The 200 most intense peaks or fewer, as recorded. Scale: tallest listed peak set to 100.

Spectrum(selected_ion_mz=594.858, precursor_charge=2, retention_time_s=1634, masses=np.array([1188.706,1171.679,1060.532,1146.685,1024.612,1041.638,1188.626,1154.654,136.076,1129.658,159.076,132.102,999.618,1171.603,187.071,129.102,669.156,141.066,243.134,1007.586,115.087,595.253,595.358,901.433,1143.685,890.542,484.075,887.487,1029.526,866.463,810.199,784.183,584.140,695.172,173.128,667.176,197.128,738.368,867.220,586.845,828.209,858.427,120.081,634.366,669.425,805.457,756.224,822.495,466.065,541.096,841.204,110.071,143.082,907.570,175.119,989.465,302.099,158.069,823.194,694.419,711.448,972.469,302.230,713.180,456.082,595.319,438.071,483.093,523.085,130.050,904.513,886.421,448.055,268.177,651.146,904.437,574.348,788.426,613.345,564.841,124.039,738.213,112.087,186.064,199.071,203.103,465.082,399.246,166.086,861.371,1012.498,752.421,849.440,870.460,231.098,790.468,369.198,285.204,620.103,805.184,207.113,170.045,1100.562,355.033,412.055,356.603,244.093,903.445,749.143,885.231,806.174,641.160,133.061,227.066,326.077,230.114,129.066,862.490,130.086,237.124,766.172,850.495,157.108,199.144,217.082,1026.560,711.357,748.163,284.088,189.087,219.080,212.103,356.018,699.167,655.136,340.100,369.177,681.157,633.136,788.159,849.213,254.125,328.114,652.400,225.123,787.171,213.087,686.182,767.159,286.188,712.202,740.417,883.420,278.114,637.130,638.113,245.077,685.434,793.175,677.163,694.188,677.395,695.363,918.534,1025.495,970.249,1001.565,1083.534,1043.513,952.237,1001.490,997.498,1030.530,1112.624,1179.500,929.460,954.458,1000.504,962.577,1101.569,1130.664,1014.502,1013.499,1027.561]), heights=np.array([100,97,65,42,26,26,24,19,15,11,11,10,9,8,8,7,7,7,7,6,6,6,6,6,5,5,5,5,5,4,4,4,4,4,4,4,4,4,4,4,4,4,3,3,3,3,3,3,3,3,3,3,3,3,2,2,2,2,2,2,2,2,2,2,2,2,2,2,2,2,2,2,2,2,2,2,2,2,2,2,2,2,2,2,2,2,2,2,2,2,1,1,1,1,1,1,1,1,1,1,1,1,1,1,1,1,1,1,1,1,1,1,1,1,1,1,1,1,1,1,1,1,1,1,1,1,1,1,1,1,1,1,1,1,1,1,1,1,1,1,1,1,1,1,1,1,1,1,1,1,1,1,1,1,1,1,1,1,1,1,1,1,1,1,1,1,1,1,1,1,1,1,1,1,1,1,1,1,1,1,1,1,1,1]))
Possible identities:
#1 KRNRRQLAF | 90%
Molecular formula: C51H89N21O12
Monoisotopic mass: 1187.7000 Da
Measured neutral mass: 1187.701 Da
Peaks accounted for: imm. R-NH3 112.087 | imm. F 120.081 | y1 166.086 | y2 237.124 | b2-NH3 268.177 | b2 285.204 | b3 399.246 | y5 634.366 | b5-NH3 694.419 | b5 711.448 | y6 790.468 | y7-NH3 887.487 | y7 904.513 | prec 1188.706

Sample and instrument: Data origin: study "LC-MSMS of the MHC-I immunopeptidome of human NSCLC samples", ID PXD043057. Organism: Homo sapiens. Recorded for this sample: material: lung tumor tissue; clinical group: non-small cell lung carcinoma; extract: MHC class I immunoprecipitation (W6/32), eluted peptides. The experiment did not involve protease digestion of the sample. Source instrument: orbitrap.